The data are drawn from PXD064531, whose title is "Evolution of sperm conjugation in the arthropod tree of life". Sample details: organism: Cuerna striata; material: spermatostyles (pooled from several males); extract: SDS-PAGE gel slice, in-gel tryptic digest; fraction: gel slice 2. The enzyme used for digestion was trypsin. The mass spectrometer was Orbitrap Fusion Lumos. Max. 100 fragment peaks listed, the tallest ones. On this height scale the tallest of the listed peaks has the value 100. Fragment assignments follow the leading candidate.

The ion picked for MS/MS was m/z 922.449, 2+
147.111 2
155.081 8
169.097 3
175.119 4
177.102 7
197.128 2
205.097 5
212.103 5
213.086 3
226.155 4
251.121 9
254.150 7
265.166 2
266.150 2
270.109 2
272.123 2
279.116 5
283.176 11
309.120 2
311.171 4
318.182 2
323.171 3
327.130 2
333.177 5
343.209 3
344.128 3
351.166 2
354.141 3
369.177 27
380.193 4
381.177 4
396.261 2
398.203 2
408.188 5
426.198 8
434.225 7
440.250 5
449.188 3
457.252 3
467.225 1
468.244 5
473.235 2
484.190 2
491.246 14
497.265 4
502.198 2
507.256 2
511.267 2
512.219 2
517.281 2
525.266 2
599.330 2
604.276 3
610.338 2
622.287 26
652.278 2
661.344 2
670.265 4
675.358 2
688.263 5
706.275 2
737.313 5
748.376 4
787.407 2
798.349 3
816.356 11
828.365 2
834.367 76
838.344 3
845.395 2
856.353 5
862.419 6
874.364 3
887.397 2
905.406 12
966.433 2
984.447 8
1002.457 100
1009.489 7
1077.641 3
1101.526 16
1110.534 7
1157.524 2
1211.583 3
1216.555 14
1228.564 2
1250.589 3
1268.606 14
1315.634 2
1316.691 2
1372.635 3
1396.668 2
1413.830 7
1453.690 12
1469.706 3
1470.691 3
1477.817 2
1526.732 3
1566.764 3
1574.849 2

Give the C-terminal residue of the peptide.
Lysine (K).

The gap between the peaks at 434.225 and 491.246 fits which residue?
gap=57.021; residue=glycine (G); residue mass=57.021

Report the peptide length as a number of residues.
19 residues long.

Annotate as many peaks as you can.
147.11 -> y1 +K, 333.18 -> y3 +GE, 434.23 -> y4 +T, 491.25 -> y5 +G, 622.29 -> y6 +M, 737.31 -> y7 +D, 834.37 -> y8 +P, 905.41 -> y9 +A, 1002.46 -> y10 +P, 1101.53 -> y11 +V, 1216.56 -> y12 +D, 1315.63 -> y13 +V, 1372.64 -> y14 +G, 1469.71 -> y15 +P, 205.10 -> b2 +GF, 318.18 -> b3 +I, 473.24 -> y5-H2O, 604.28 -> y6-H2O, 816.36 -> y8-H2O, 887.40 -> y9-H2O, 984.45 -> y10-H2O, 511.27 -> b6-H2O, 610.34 -> b7-H2O, 177.10 -> a2, 155.08 -> int(GP), 169.10 -> int(PA), 197.13 -> int(VP), 212.10 -> int(GPG), 213.09 -> int(PD), 254.15 -> int(PGV), 266.15 -> int(PAP), 272.12 -> int(GVD), 311.17 -> int(GPGV), 344.13 -> int(PDM), 369.18 -> int(PGVD), 381.18 -> int(PAPD), 468.24 -> int(PGVDV), 502.20 -> int(PDMGT), 512.22 -> int(PAPDM)

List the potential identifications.
GFIGPGVDVPAPDMGTGEK
Confidence: 0.99

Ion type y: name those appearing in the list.
y1, y3, y4, y5, y6, y7, y8, y9, y10, y11, y12, y13, y14 and y15.

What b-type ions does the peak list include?
b2 and b3.

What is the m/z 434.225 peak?
m/z 434.225 is identified as y4, representing the last 4 residues (TGEK), charge 1+.